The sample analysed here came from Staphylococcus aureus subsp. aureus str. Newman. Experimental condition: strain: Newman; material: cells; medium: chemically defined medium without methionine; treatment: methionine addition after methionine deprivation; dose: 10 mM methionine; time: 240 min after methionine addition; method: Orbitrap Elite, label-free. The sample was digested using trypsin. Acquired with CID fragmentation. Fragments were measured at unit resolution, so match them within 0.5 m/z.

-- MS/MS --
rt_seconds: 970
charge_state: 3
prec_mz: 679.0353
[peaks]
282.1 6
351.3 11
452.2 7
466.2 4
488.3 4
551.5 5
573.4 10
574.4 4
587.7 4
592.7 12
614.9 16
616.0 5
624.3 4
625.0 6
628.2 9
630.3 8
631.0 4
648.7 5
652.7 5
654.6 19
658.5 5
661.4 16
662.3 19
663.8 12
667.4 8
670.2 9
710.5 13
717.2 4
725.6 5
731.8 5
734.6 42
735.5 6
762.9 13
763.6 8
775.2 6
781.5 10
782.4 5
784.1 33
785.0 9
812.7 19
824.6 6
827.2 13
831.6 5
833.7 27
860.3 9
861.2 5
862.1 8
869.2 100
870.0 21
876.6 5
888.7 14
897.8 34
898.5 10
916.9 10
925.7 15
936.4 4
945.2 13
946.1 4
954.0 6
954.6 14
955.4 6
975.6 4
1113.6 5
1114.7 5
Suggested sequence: [Carbamidomethyl]-KIAVVGYGSQGHAHAQNLK - low, 45%; or K[Carbamidomethyl]IAVVGYGSQGHAHAQNLK - very low, 15%; or KIAVVGYGSQGH[Carbamidomethyl]AHAQNLK - very low, 5%
Localization is not certain.
Measured neutral mass: 2034.084 Da
Fragment assignments (top candidate):
  573.4 y5
  574.4 y5 M+1
  592.7 b17+++
  628.2 b12++
  654.6 b13-H2O++
  663.8 b13++
  710.5 y6
  734.6 y14++
  763.6 y7-H2O
  781.5 y7
  782.4 y7 M+1
  784.1 y15++
  831.6 b16++
  833.7 y16++
  869.2 y17++
  888.7 b17++
  925.7 y18++
  945.2 b18++
  975.6 y9